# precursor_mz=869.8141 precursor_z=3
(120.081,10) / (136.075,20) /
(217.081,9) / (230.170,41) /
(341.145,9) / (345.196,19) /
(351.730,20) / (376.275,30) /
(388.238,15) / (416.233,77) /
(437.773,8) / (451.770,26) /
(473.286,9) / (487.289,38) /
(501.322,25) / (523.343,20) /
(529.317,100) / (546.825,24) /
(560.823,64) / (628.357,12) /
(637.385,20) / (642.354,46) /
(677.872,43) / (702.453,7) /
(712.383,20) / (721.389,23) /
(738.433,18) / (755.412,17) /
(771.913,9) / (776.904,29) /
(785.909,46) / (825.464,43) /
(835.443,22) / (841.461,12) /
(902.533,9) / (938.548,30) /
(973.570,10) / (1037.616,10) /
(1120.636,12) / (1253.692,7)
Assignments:
560.82,b6^2
642.35,b7^2
785.91,b10^2
825.46,y5
677.87,b8^2
230.17,intact tag
487.29,b5^2
938.55,y6
376.28,y1
776.90,b10-H2O^2
451.77,b4^2
721.39,b9^2
835.44,b11^2
136.08,immonium Y
523.34,y2
351.73,b2^2
712.38,b9-H2O^2
637.39,y3
738.43,y4
1120.64,b6
120.08,immonium F
1037.62,y7
973.57,b5
902.53,b4
217.08,int. SE
1253.69,y9
702.45,b2
Matches:
1. [TMT6plex]-K[TMT6plex]DAEAFYASEVLSTNFK[TMT6plex], 99%
Mods: a TMT 6/10/11-plex tag on the N-terminus, a TMT 6/10/11-plex tag on K1 and a TMT 6/10/11-plex tag on K17 | Calculated monoisotopic mass: 2606.4201 Da | Share of listed intensity explained: 67% | Measured neutral mass: 2606.420 Da | Stretches of unproven order: K1-D2, A3-E4

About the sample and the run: Organism(s): Bos taurus. Plasma proteins reduced (DTT), alkylated (IAA), acetone-precipitated, trypsin-digested, TMT 10plex labelled with a pooled internal standard (126); nano-LC C18 120 min gradient, Q Exactive Plus, positive mode, DDA Top8, HCD. Sample conditions: strain: Holstein; material: blood plasma. Protease: trypsin. Acquisition instrument: Q Exactive Plus.